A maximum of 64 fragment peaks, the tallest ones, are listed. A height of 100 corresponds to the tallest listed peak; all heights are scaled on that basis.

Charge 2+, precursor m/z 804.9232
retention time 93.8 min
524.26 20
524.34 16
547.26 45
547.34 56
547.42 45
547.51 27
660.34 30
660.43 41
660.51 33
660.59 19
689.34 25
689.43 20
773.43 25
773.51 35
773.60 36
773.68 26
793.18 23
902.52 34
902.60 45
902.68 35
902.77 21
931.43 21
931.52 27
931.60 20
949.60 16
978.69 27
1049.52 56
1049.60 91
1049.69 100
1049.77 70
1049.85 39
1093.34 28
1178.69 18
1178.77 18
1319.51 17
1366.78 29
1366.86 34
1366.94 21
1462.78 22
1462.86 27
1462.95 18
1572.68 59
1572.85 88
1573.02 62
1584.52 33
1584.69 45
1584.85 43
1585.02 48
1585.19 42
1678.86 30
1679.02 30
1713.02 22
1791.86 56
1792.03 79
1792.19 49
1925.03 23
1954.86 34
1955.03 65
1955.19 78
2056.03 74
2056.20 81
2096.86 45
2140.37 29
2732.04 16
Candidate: ELSTEFELIETGIK
Probability: 90%
Competing matches: none
PTMs: none | Molecular formula: C72H117N15O26 | Matched intensity: 17% | Cleavages seen: 8 of 13 | From protein: ATP synthase alpha/beta chain, C terminal domain protein (TS59_0680, A0AAE2EIB3) | Stretches of unproven order: E1-L2, S3-T4, E10-I13
Peak identities:
547.34 → y5
660.43 → y6
689.34 → b6-H2O
773.60 → y7
902.60 → y8
931.52 → b8-H2O
949.60 → b8
1049.69 → y9
1178.69 → y10
1366.86 → y12
1462.86 → b13

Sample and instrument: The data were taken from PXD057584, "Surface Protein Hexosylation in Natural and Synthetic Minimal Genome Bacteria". Organisms in this study: Mycoplasmoides genitalium G37 and Mycoplasma mycoides subsp. capri str. GM12. Stationary-phase cells grown in SP4 with maltose, PBS-washed, osmotically lysed, membranes pelleted at 36,000 x g; Rapigest, reduction/alkylation, trypsin/Lys-C digest, C18 cleanup; nanoLC C18 on Orbitrap Velos Pro, top-18 CID DDA. Experimental condition: strain: JCVI-Syn3A; material: membrane-enriched cell fraction; genotype: synthetic minimal genome; medium: SP4 medium with 3 mg/mL maltose; time: stationary phase; extract: trypsin/Lys-C digest, C18 cleanup. Cleavage enzyme: trypsin. Data were collected on LTQ Orbitrap Velos Pro. Fragment m/z values are accurate only to about 0.5.